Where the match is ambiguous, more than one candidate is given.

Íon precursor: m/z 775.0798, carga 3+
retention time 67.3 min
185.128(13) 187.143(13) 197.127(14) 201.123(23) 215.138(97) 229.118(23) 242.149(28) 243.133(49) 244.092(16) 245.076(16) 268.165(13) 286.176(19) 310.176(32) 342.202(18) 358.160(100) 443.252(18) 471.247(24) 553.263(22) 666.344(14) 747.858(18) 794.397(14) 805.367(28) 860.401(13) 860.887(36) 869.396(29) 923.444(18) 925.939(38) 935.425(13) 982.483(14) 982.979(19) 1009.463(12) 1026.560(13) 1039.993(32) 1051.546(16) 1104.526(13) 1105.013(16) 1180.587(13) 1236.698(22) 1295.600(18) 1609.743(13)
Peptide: AITIANQTNC(cam)PLYITKVM(cam)SK
ID confidence: 35%
Could also be: AITIANQTNC(cam)PLYITK(cam)VMSK [5%]
These differ only in where the modification sits.
Precursor neutral mass: 2322.218 Da
Explained peaks under the best match:
185.128	b2+
268.165	b3-H2O+
286.176	b3+
1026.560	y8+
1236.698	y10+

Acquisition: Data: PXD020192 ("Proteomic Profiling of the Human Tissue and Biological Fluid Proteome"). This sample is of Homo sapiens origin. Sample conditions: material: frontal cortex; clinical group: normal. Digestion enzyme: trypsin. Spectra from Q Exactive HF, fragmentation method HCD.